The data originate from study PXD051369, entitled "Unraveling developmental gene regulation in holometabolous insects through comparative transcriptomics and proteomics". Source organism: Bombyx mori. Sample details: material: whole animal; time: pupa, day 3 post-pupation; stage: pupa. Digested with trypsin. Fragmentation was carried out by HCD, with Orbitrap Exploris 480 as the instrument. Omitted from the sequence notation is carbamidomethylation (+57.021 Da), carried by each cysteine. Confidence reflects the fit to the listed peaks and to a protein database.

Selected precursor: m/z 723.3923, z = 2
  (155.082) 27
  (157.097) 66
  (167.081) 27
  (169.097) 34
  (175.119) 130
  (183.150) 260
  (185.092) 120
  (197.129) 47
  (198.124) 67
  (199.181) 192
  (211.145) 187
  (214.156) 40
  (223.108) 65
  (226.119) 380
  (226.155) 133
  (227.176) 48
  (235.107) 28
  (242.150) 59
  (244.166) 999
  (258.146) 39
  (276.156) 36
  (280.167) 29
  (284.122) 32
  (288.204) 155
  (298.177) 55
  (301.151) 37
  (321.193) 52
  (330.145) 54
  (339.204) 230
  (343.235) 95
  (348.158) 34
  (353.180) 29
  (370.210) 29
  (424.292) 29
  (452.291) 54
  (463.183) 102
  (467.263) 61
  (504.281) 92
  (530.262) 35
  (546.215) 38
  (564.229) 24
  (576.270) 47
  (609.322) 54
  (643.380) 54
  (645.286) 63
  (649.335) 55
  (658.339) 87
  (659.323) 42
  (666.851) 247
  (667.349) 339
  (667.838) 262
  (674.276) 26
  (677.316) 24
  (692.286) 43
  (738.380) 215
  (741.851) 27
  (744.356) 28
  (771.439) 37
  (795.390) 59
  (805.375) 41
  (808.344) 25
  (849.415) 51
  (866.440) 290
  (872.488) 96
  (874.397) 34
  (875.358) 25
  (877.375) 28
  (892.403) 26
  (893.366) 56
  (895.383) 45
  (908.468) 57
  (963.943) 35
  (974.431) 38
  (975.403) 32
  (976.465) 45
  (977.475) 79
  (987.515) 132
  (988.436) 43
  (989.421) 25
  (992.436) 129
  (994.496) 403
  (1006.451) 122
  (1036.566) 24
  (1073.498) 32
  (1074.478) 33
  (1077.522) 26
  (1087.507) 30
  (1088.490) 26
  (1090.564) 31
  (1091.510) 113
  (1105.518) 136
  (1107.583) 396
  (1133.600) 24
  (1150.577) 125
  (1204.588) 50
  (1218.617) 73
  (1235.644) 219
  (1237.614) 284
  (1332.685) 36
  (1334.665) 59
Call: LPQLQQAYSELR (99%)
Modifications: none; Calculated monoisotopic mass: 1444.7674 Da; Cleavages seen: 10 of 11; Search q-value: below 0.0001
Peak annotations: y1 +R (175.12), y2 +L (288.20), y4 +SE (504.28), y5 +Y (667.35), y6 +A (738.38), y7 +Q (866.44), y8 +Q (994.50), y9 +L (1107.58), y10 +Q (1235.64), y11 +P (1332.69), y11^2 (666.85), b2 +LP (211.15), b3 +Q (339.20), b4 +L (452.29), y5-H2O (649.34), y7-NH3 (849.42), y8-NH3 (977.48), y9-NH3 (1090.56), y10-NH3 (1218.62), y10-H2O^2 (609.32), y11-NH3^2 (658.34), b3-H2O (321.19), a2 (183.15), a4 (424.29), QLQ internal (370.21), PQLQ internal (467.26)